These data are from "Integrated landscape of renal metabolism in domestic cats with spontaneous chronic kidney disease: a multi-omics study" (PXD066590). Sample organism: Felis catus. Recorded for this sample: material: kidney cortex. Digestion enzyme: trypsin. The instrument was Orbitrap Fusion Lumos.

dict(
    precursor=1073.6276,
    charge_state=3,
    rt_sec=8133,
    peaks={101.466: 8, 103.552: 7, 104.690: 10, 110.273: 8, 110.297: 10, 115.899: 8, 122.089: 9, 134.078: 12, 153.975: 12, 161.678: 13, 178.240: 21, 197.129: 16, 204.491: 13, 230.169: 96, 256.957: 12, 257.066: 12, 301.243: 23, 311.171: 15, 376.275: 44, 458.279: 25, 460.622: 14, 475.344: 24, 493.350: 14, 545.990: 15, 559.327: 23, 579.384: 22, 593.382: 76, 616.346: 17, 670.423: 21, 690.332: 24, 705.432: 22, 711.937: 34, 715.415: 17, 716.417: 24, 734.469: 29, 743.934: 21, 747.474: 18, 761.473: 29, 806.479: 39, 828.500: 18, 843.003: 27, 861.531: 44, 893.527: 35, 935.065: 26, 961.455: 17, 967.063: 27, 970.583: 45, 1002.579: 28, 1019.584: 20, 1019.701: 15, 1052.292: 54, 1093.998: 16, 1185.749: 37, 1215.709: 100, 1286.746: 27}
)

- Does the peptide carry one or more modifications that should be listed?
  Yes, the peptide is modified: a TMT 6/10/11-plex tag on the N-terminus, a TMT 6/10/11-plex tag on K7, oxidation on M10 and a TMT 6/10/11-plex tag on K24.

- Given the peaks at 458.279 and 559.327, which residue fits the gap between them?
  The distance between the peaks is 101.048, which fits the residue mass of threonine (T), 101.048.

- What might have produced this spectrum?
  1. (tmt)-VETGVLK(tmt)PGM(ox)VVTFAPVNVTTEVK(tmt) (99%)

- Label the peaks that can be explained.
  1215.709  y9
230.169  intact tag
593.382  b7(2+)
1052.292  parent-64(3+)
376.275  y1
806.479  y5
1185.749  b7
893.527  b13(2+)
1002.579  b15(2+)
967.063  b14(2+)
1286.746  y10
843.003  b12(2+)
458.279  b2
475.344  y2
301.243  a1
559.327  b3
705.432  y4
743.934  b10(2+)
670.423  b9(2+)
1019.584  y7
828.500  b6
616.346  b4
715.415  b5
197.129  internal-PV
311.171  internal-PVN

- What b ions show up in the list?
  b2, b3, b4, b5, b6, b7, b9, b10, b12, b13, b14 and b15.